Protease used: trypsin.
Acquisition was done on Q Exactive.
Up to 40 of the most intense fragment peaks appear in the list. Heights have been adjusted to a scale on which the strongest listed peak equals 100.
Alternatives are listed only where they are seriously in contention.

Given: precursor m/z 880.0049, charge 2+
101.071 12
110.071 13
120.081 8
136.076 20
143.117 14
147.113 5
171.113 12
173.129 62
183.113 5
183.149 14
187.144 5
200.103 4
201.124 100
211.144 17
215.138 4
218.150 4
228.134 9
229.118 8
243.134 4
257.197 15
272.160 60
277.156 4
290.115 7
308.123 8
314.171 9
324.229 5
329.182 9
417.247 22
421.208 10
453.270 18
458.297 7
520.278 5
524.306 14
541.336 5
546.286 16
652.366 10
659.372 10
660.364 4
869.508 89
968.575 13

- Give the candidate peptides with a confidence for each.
  TVAVGSYLVPILEAQAK (firm)

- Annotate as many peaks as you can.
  [(101.07, "Q immonium"), (136.08, "Y immonium"), (143.12, "int. VA-CO"), (147.11, "y1"), (171.11, "int. VA"), (173.13, "a2"), (183.11, "b2-H2O"), (183.15, "int. PI-CO"), (200.10, "int. AQ"), (201.12, "b2"), (211.14, "int. PI"), (215.14, "int. LE-CO"), (218.15, "y2"), (228.13, "int. AVG"), (243.13, "int. LE"), (272.16, "b3"), (277.16, "int. YL"), (290.12, "int. GSY-H2O"), (308.12, "int. GSY"), (314.17, "int. LEA"), (324.23, "int. PIL"), (329.18, "y3-NH3"), (417.25, "y4"), (421.21, "int. GSYL"), (453.27, "int. PILE"), (524.31, "int. PILEA"), (541.34, "y10++"), (546.29, "y5"), (652.37, "int. PILEAQ"), (659.37, "y6"), (869.51, "y8"), (968.58, "y9")]

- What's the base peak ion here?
  m/z 201.124 is identified as b2, representing the first 2 residues (TV), charge 1+.